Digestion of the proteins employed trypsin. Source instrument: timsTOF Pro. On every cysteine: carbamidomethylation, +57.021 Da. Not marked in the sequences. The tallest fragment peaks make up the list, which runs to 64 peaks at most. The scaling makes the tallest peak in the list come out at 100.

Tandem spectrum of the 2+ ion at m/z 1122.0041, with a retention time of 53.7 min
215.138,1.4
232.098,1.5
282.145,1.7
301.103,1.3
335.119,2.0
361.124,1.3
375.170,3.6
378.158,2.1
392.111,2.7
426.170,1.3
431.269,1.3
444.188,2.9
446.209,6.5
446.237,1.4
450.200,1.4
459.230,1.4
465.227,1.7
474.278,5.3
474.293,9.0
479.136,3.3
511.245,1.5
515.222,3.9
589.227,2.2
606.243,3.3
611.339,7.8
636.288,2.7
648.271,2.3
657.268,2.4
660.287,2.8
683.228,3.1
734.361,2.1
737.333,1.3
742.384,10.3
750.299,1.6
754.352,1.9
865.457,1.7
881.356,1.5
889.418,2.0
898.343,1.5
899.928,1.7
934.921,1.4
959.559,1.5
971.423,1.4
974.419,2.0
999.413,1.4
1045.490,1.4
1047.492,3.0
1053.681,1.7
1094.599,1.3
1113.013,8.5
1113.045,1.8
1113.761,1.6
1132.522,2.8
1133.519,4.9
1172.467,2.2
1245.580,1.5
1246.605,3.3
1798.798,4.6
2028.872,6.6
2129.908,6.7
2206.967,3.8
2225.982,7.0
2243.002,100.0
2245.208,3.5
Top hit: LTCACSGFTLSSTN[Deamidated]MHWIR
Chance of being right: 95%
Modified residues: deamidation on N14; Chemical formula: C95H147N27O30S3; Share of listed intensity explained: 61%; Cleavages seen: 12 of 18; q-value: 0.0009; Observed mass: 2241.994 Da; Order not shown by the fragments: S6-G7, F8-T9, S12-N14, W17-R19
Matched peaks:
b2 215.14
b3 375.17
b4 446.21
y3 474.28
internal CACS 479.14
b5 606.24
y4 611.34
y5 742.38
b7 750.30
y16^2 934.92
y8 1045.49
precursor-18^2 1113.01
y9 1132.52
y10 1245.58
y17 2028.87
y18 2129.91
precursor 2243.00